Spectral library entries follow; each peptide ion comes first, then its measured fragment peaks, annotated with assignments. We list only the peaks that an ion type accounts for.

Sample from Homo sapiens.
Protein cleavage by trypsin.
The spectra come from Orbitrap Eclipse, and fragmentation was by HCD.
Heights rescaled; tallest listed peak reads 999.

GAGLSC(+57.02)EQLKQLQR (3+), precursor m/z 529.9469
129.065, 115 "b2" | 143.117, 192 "internal GL-CO" | 171.112, 101 "internal GL" | 175.118, 105 "y1" |
186.087, 103 "b3" | 242.149, 103 "internal QL" | 523.942, 117 "precursor-H2O+++" | 544.319, 149 "y4" |
601.819, 182 "y9++" | 636.822, 61 "y10-NH3++" | 645.334, 999 "y10++" | 672.415, 111 "y5" |
701.871, 103 "y11++" | 730.387, 652 "y12++" | 785.496, 71 "y6"
Confidence in the match: confident, 99%

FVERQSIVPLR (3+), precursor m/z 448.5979
120.080, 999 "immonium F" | 175.119, 400 "y1" | 193.132, 85 "y3++" | 219.149, 282 "a2" |
368.230, 103 "y3-NH3" | 385.256, 556 "y3" | 484.325, 242 "y4" | 484.804, 86 "y8++" |
540.814, 80 "y9-NH3++" | 549.327, 950 "y9++" | 598.860, 331 "y10++" | 747.379, 191 "b6" |
832.465, 117 "a7" | 860.463, 196 "b7"
Confidence in the match: confident, 99%